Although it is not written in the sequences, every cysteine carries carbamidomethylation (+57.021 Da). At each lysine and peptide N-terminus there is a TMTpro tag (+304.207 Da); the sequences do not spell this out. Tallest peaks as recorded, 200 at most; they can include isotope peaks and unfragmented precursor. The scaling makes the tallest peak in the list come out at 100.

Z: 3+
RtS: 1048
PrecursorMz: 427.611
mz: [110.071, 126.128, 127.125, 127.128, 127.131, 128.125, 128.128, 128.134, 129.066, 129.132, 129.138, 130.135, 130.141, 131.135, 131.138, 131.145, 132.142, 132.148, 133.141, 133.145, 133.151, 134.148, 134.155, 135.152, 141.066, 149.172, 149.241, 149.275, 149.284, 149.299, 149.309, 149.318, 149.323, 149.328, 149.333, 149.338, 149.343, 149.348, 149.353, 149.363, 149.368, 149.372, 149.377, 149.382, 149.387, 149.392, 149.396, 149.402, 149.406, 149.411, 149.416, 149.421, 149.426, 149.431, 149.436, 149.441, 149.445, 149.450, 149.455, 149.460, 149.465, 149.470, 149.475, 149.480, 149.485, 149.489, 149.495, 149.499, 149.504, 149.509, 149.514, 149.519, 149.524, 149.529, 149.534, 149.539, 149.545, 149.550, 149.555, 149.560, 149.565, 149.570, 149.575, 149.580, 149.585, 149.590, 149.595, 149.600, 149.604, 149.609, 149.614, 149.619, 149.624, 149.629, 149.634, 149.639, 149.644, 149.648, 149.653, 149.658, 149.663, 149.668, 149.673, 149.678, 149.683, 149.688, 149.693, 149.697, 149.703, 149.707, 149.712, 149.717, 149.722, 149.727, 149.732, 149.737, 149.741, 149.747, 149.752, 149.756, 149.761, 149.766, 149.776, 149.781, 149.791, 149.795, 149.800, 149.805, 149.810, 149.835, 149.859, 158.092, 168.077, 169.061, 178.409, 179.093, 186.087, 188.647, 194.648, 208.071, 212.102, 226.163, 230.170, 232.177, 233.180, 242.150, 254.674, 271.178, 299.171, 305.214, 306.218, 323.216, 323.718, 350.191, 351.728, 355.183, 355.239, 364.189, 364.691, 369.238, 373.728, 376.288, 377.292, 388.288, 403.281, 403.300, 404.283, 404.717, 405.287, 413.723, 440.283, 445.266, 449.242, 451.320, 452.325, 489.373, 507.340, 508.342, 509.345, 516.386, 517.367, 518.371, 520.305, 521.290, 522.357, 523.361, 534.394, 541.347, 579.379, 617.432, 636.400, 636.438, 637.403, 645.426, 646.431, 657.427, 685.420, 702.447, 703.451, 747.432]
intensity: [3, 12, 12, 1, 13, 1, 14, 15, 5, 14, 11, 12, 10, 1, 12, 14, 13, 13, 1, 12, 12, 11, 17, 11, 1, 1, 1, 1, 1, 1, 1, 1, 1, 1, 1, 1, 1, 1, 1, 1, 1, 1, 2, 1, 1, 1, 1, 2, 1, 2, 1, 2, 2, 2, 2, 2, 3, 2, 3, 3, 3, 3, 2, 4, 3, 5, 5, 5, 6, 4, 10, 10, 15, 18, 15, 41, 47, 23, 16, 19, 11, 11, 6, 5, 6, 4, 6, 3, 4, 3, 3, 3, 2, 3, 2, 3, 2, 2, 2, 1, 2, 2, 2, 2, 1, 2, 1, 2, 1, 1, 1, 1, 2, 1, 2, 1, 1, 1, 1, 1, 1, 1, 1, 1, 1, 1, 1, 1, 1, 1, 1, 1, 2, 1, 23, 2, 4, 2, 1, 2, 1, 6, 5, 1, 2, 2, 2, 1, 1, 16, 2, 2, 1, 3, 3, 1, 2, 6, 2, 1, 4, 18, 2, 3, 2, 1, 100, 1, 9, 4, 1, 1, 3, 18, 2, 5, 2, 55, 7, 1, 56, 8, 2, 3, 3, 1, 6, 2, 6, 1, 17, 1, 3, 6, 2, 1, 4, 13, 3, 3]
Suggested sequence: VIQGAGK (99%)
Modifications: only the fixed ones | Molecular formula: C45[13C]14H103N11[15N]4O15 | Theoretical neutral mass: 1279.8109 Da | Matched intensity: 52% | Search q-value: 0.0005 | Protein's organism: Homo sapiens
What each peak is: 451.32 = y1 | 226.16 = y1++ | 508.34 = y2 | 254.67 = y2++ | 579.38 = y3 | 636.40 = y4 | 404.28 = b1 | 517.37 = b2 | 645.43 = b3 | 702.45 = b4 | 747.43 = y5-NH3 | 685.42 = b4-NH3 | 376.29 = a1 | 489.37 = a2 | 617.43 = a3 | 186.09 = int. GAG | 299.17 = int. IQG | 305.21 = tag ion | 126.13 = tag reporter | 127.13 = tag reporter | 127.13 = tag reporter | 127.13 = tag reporter | 128.13 = tag reporter | 128.13 = tag reporter | 128.13 = tag reporter | 129.13 = tag reporter | 129.14 = tag reporter | 130.14 = tag reporter | 130.14 = tag reporter | 131.14 = tag reporter | 131.14 = tag reporter | 131.15 = tag reporter | 132.14 = tag reporter | 132.15 = tag reporter | 133.14 = tag reporter | 133.15 = tag reporter | 133.15 = tag reporter | 134.15 = tag reporter | 134.16 = tag reporter | 135.15 = tag reporter | 306.22 = tag ion M+1 | 377.29 = a1 M+1 | 405.29 = b1 M+1 | 452.33 = y1 M+1 | 509.35 = y2 M+1 | 518.37 = b2 M+1 | 637.40 = y4 M+1 | 646.43 = b3 M+1 | 703.45 = b4 M+1

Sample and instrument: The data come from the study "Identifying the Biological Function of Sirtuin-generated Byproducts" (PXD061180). Sample origin: Homo sapiens. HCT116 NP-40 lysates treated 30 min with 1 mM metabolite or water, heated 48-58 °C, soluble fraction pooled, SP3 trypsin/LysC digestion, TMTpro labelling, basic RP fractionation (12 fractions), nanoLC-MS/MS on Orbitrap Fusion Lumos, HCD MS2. Conditions of this sample: strain: HCT116; material: cell lysate; extract: soluble fraction after 48-58 °C heat gradient; multiplexed treatments: water control, O-acetyl-ADP-ribose, ADP-ribose, nicotinamide, NAD, AMP (1 mM each). Proteins were digested with trypsin. Instrument used: Orbitrap Fusion Lumos. Fragmentation used: HCD.